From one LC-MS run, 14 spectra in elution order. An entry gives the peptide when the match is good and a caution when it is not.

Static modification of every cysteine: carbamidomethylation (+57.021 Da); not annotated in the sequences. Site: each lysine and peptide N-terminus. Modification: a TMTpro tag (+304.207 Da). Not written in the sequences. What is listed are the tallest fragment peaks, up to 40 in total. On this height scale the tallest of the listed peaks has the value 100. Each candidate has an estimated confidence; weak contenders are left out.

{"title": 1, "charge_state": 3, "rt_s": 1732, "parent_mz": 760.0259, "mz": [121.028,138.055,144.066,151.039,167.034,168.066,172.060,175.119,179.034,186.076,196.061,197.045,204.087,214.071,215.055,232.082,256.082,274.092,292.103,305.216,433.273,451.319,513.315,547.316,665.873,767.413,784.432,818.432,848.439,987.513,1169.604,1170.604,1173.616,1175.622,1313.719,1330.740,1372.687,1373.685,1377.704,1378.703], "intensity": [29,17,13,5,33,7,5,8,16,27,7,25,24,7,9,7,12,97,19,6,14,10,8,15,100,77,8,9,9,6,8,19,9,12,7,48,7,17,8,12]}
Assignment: QNPSSPLQR with O-linked sugar of composition HexNAc1Hex1NeuAc2 (+947.323 Da) (unlocalised) 90%
Marked peaks: 175.12 y1 | 513.32 y4 | 784.43 y7 | 433.27 b1 | 547.32 b2 | 818.43 b5 | 767.41 y7-17 | 138.06 HexNAc fragment | 144.07 HexNAc fragment | 168.07 HexNAc-2H2O | 186.08 HexNAc-H2O | 204.09 HexNAc | 274.09 NeuAc-H2O | 292.10 NeuAc | 665.87 Y0(2+) | 1330.74 Y0 | 305.22 tag ion

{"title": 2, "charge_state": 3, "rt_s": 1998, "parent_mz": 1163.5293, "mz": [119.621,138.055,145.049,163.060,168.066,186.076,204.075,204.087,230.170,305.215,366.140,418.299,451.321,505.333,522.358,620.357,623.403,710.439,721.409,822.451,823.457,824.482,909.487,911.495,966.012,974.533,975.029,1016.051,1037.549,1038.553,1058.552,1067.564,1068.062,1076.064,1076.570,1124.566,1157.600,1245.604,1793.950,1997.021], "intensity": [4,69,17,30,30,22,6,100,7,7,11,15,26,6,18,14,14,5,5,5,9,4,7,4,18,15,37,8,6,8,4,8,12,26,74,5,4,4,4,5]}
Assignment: LSDTTSQSN(HexNAc2Hex7)STAK 90%
Calculated monoisotopic mass: 3487.5691 Da; Explained intensity: 61%; Bonds covered: 12 of 12; Residues whose order the peaks leave open: none
Marked peaks: 451.32 y1 | 522.36 y2 | 623.40 y3 | 710.44 y4 | 824.48 y5 | 418.30 b1 | 505.33 b2 | 620.36 b3 | 721.41 b4 | 822.45 b5 | 909.49 b6 | 1037.55 b7 | 1124.57 b8 | 138.06 HexNAc fragment | 168.07 HexNAc-2H2O | 186.08 HexNAc-H2O | 204.09 HexNAc | 366.14 HexHexNAc | 974.53 Y0(2+) | 1076.06 Y1(2+) | 305.22 tag ion

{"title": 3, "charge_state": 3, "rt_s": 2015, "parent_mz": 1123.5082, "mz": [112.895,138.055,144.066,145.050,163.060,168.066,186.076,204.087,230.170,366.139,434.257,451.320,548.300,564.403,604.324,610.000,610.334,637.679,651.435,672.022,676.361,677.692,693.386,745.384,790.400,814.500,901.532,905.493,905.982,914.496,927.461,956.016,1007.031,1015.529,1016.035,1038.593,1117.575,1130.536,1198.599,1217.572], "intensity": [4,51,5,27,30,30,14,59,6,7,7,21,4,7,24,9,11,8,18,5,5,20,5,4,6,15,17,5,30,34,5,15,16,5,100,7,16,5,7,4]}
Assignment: ENQN(HexNAc2Hex7)HSYSLK 90%
Calculated monoisotopic mass: 3367.5057 Da; Explained intensity: 72%; Bonds covered: 9 of 9; Residues whose order the peaks leave open: none
Marked peaks: 451.32 y1 | 564.40 y2 | 651.44 y3 | 814.50 y4 | 901.53 y5 | 1038.59 y6 | 434.26 b1 | 548.30 b2 | 676.36 b3 | 790.40 b4 | 927.46 b5 | 138.06 HexNAc fragment | 144.07 HexNAc fragment | 168.07 HexNAc-2H2O | 186.08 HexNAc-H2O | 204.09 HexNAc | 366.14 HexHexNAc | 610.00 Y0(3+) | 677.69 Y1(3+) | 745.38 Y2(3+) | 914.50 Y0(2+) | 1016.04 Y1(2+) | 1117.58 Y2(2+) | 1198.60 Y3(2+) | 610.33 Y0(3+) M+1

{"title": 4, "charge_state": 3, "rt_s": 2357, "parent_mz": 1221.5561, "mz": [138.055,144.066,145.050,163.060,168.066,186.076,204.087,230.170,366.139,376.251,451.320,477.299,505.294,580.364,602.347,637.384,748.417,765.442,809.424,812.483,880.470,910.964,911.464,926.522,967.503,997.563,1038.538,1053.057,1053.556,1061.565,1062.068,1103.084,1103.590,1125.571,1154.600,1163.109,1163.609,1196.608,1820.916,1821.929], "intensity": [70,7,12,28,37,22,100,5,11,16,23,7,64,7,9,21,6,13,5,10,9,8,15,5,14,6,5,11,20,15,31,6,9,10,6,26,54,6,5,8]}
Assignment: AEPPLN(HexNAc2Hex7)ASASDQGEK 90%
Calculated monoisotopic mass: 3661.6484 Da; Explained intensity: 82%; Bonds covered: 13 of 14; Residues whose order the peaks leave open: P4-L5
Marked peaks: 451.32 y1 | 580.36 y2 | 637.38 y3 | 765.44 y4 | 880.47 y5 | 967.50 y6 | 1038.54 y7 | 1125.57 y8 | 1196.61 y9 | 809.42 y13(2+) | 376.25 b1 | 505.29 b2 | 602.35 b3 | 812.48 b5 | 926.52 b6 | 997.56 b7 | 748.42 y4-17 | 477.30 a2 | 138.06 HexNAc fragment | 144.07 HexNAc fragment | 168.07 HexNAc-2H2O | 186.08 HexNAc-H2O | 204.09 HexNAc | 366.14 HexHexNAc | 1061.57 Y0(2+) | 1163.11 Y1(2+) | 1062.07 Y0(2+) M+1 | 1163.61 Y1(2+) M+1

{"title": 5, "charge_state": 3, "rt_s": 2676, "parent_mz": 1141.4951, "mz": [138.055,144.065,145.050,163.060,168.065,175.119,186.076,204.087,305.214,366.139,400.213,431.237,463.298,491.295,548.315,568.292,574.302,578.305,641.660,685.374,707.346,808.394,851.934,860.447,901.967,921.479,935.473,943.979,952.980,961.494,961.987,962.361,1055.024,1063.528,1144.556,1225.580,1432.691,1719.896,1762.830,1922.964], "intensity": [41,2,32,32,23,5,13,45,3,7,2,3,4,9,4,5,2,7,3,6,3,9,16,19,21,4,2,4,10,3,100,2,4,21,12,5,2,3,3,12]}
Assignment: WGHN(HexNAc2Hex8)ITEFQQR 90%
Calculated monoisotopic mass: 3421.4627 Da; Explained intensity: 72%; Bonds covered: 9 of 10; Residues whose order the peaks leave open: none
Marked peaks: 175.12 y1 | 431.24 y3 | 578.31 y4 | 707.35 y5 | 808.39 y6 | 921.48 y7 | 491.30 b1 | 548.32 b2 | 685.37 b3 | 400.21 b4(2+) | 463.30 a1 | 138.06 HexNAc fragment | 144.07 HexNAc fragment | 168.07 HexNAc-2H2O | 186.08 HexNAc-H2O | 204.09 HexNAc | 366.14 HexHexNAc | 641.66 Y1(3+) | 860.45 Y0(2+) | 961.99 Y1(2+) | 1063.53 Y2(2+) | 1144.56 Y3(2+) | 1225.58 Y4(2+) | 1719.90 Y0 | 1922.96 Y1 | 305.21 tag ion

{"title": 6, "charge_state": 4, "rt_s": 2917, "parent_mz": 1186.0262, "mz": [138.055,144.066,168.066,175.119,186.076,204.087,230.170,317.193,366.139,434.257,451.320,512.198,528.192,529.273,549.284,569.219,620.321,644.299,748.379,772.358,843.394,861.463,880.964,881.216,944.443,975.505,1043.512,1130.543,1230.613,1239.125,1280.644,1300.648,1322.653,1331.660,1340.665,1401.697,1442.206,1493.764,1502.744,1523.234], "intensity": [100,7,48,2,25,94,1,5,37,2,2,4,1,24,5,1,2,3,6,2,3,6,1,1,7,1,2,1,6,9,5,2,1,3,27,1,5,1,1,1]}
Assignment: EDAQINTTIGSVTAQDPDAAR carrying about 2264 Da of N-glycan of unsettled composition 90%
Marked peaks: 175.12 y1 | 317.19 y3 | 529.27 y5 | 644.30 y6 | 772.36 y7 | 843.39 y8 | 944.44 y9 | 1043.51 y10 | 1130.54 y11 | 1300.65 y13 | 1401.70 y14 | 1502.74 y15 | 434.26 b1 | 549.28 b2 | 620.32 b3 | 748.38 b4 | 861.46 b5 | 975.51 b6 | 138.06 HexNAc fragment | 144.07 HexNAc fragment | 168.07 HexNAc-2H2O | 186.08 HexNAc-H2O | 204.09 HexNAc | 366.14 HexHexNAc | 512.20 HexHexNAcFuc | 528.19 Hex2HexNAc | 1239.13 Y0(2+) | 1340.67 Y1(2+) | 1442.21 Y2(2+) | 1523.23 Y3(2+)

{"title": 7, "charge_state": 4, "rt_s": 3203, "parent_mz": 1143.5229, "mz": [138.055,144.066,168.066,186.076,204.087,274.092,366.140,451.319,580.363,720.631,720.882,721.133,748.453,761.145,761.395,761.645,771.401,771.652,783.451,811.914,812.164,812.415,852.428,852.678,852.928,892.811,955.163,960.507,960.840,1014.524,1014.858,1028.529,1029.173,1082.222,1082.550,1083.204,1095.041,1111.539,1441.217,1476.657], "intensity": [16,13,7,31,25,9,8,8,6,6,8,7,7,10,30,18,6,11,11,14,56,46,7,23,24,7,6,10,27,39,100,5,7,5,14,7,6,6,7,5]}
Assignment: no confident match

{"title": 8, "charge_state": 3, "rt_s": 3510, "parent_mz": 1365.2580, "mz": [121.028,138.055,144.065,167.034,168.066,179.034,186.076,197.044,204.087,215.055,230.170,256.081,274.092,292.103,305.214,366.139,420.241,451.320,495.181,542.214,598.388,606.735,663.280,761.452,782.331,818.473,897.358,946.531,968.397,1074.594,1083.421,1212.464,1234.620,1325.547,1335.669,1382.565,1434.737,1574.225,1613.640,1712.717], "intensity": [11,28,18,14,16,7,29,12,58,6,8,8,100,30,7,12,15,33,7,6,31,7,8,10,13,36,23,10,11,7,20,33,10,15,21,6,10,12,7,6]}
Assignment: unknown

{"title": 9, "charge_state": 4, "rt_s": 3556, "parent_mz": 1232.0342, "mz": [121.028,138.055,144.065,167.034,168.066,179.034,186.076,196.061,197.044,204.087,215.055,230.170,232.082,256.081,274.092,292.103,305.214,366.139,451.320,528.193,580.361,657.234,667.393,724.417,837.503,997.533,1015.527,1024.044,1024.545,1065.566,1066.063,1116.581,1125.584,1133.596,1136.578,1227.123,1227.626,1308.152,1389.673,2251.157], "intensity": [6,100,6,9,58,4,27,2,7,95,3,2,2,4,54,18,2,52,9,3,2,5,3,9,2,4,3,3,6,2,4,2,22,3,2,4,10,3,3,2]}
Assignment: NSSLCALCIGSEK carrying about 2878 Da of N-glycan of unsettled composition 90%
Marked peaks: 451.32 y1 | 580.36 y2 | 667.39 y3 | 724.42 y4 | 837.50 y5 | 997.53 y6 | 138.06 HexNAc fragment | 144.07 HexNAc fragment | 168.07 HexNAc-2H2O | 186.08 HexNAc-H2O | 204.09 HexNAc | 274.09 NeuAc-H2O | 292.10 NeuAc | 366.14 HexHexNAc | 528.19 Hex2HexNAc | 657.23 HexHexNAcNeuAc | 1024.04 Y0(2+) | 1125.58 Y1(2+) | 1227.12 Y2(2+) | 1308.15 Y3(2+) | 305.21 tag ion | 1024.55 Y0(2+) M+1 | 1227.63 Y2(2+) M+1

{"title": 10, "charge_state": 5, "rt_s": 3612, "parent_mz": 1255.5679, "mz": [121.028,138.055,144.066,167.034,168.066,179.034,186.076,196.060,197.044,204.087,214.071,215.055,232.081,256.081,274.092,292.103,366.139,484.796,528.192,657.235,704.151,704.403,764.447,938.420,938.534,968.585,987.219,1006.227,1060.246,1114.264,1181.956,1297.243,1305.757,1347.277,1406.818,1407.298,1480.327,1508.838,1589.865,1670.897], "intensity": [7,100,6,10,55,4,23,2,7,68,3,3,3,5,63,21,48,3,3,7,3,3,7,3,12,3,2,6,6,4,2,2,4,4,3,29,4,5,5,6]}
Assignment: no peptide assigned

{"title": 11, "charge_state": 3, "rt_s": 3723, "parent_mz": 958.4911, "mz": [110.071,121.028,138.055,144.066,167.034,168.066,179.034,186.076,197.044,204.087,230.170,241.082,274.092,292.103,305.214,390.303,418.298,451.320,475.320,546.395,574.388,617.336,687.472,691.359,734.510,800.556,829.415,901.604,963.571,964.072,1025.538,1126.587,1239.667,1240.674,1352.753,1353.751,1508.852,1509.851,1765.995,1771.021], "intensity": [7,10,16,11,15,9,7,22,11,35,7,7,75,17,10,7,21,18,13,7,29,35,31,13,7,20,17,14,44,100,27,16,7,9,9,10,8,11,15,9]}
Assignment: LGVLITPVPDAQAATR with O-linked sugar of composition HexNAc1Hex1NeuAc2 (+947.323 Da); the site is not settled 90%
Marked peaks: 617.34 y6 | 829.42 y8 | 1025.54 y10 | 1126.59 y11 | 1239.67 y12 | 1352.75 y13 | 1508.85 y15 | 418.30 b1 | 475.32 b2 | 574.39 b3 | 687.47 b4 | 800.56 b5 | 901.60 b6 | 390.30 a1 | 546.40 a3 | 138.06 HexNAc fragment | 144.07 HexNAc fragment | 168.07 HexNAc-2H2O | 186.08 HexNAc-H2O | 204.09 HexNAc | 274.09 NeuAc-H2O | 292.10 NeuAc | 963.57 Y0(2+) | 305.21 tag ion | 964.07 Y0(2+) M+1 | 1240.67 y12 M+1 | 1353.75 y13 M+1 | 1509.85 y15 M+1

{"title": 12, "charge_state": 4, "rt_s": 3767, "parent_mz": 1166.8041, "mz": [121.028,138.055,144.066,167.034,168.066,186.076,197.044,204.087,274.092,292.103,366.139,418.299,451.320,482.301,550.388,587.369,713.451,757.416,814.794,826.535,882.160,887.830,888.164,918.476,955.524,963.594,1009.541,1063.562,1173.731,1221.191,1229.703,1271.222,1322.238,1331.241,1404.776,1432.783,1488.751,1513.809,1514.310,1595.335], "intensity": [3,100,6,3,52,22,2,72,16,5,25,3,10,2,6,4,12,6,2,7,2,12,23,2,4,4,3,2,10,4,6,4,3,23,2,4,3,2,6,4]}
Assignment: LSHDANETLPLHLYVK with an N-glycan of about 2206 Da, composition not settled 90%
Marked peaks: 451.32 y1 | 550.39 y2 | 713.45 y3 | 826.54 y4 | 963.59 y5 | 482.30 y5(2+) | 1173.73 y7 | 587.37 y7(2+) | 418.30 b1 | 757.42 b4 | 138.06 HexNAc fragment | 144.07 HexNAc fragment | 168.07 HexNAc-2H2O | 186.08 HexNAc-H2O | 204.09 HexNAc | 274.09 NeuAc-H2O | 292.10 NeuAc | 366.14 HexHexNAc | 887.83 Y1(3+) | 955.52 Y2(3+) | 1009.54 Y3(3+) | 1063.56 Y4(3+) | 1229.70 Y0(2+) | 1331.24 Y1(2+) | 1432.78 Y2(2+) | 1513.81 Y3(2+) | 888.16 Y1(3+) M+1 | 1514.31 Y3(2+) M+1

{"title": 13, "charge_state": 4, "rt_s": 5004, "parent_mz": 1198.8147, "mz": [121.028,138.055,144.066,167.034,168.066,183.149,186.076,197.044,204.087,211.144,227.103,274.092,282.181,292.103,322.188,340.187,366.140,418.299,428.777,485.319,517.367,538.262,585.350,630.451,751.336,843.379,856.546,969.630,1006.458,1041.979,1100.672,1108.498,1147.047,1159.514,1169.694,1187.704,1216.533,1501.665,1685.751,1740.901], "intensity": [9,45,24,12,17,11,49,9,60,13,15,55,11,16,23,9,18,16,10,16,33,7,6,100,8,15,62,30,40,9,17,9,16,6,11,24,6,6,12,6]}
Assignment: no reliable match

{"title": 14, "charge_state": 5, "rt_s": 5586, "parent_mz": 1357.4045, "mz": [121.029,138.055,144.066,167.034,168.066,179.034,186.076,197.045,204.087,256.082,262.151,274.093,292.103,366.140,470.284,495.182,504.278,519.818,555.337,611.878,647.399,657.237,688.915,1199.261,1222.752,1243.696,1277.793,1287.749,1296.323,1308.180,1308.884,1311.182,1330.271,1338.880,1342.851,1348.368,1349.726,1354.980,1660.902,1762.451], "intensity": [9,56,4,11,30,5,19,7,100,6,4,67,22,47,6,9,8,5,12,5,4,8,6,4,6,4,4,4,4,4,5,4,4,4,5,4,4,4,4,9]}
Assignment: VVHAVEVALATFNAESNGSYLQLVEISR, glycosylated (about 3462 Da of glycan, composition uncertain) 90%
Marked peaks: 262.15 y2 | 504.28 y4 | 470.28 b6(2+) | 519.82 b7(2+) | 555.34 b8(2+) | 1222.75 b9 | 611.88 b9(2+) | 647.40 b10(2+) | 688.92 b11-18(2+) | 138.06 HexNAc fragment | 144.07 HexNAc fragment | 168.07 HexNAc-2H2O | 186.08 HexNAc-H2O | 204.09 HexNAc | 274.09 NeuAc-H2O | 292.10 NeuAc | 366.14 HexHexNAc | 657.24 HexHexNAcNeuAc | 1660.90 Y0(2+) | 1762.45 Y1(2+)

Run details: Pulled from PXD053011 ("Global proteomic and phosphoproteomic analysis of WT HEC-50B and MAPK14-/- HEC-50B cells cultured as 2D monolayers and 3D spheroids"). Organism: Homo sapiens. CSK lysis, reduction/alkylation, LysC/trypsin digestion, TMTpro 16plex labelling, pooling, high pH reversed-phase fractionation, Fe-NTA phosphopeptide enrichment; nanoLC on Aurora C18, 100 min gradient, Orbitrap Exploris 480 turboTMTpro, HCD. Conditions of this sample: strain: HEC-50B; material: cells; time: 12 days culture; extract: phosphopeptides (Fe-NTA enrichment); mixed conditions: wild type and MAPK14 knockout, 2D monolayer and 3D spheroid; fraction: 1. For digestion, trypsin was used. Acquisition: HCD on Orbitrap Exploris 480.